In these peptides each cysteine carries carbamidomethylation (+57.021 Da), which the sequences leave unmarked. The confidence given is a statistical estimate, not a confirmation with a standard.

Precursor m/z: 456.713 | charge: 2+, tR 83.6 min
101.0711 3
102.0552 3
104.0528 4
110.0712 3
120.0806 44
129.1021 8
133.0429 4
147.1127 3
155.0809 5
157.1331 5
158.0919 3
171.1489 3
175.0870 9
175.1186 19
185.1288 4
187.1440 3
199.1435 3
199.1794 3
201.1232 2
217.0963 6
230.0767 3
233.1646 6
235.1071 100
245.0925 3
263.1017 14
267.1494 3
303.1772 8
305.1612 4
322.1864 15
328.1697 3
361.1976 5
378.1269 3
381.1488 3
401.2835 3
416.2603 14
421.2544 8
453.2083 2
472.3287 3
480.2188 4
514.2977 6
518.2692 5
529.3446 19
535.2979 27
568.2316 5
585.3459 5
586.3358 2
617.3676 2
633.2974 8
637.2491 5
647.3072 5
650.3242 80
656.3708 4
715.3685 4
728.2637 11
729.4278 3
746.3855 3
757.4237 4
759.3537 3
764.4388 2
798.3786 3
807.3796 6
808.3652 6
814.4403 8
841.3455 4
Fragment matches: y(1) (175.1186), y(2) (322.1864), y(3) (421.2544), y(4) (535.2979), y(5) (650.3242), b(2) (263.1017), b(3) (378.1269), y(1)-17 (158.0919), y(2)-17 (305.1612), y(4)-17 (518.2692), y(5)-17 (633.2974), b(2)-18 (245.0925), a(2) (235.1071), int. DN (230.0767), imm F (120.0806)
Potential peptides:
1. DFDNVFR (confidence 99%)
Formula: C41H57N11O13
Intensity explained: 59%
Bond coverage: 5 of 6
Residues the ladder does not order: D1-F2
Probably co-isolated: HSDLDCILLAGR (3+), giving y(3) (303.1772), y(4) (416.2603), b(4) (453.2083), y(5) (529.3446), b(5) (568.2316), b(6) (728.2637), b(7) (841.3455)

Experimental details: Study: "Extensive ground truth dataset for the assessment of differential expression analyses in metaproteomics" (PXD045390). Digested with trypsin. Spectra from Orbitrap Exploris 480, fragmentation method HCD.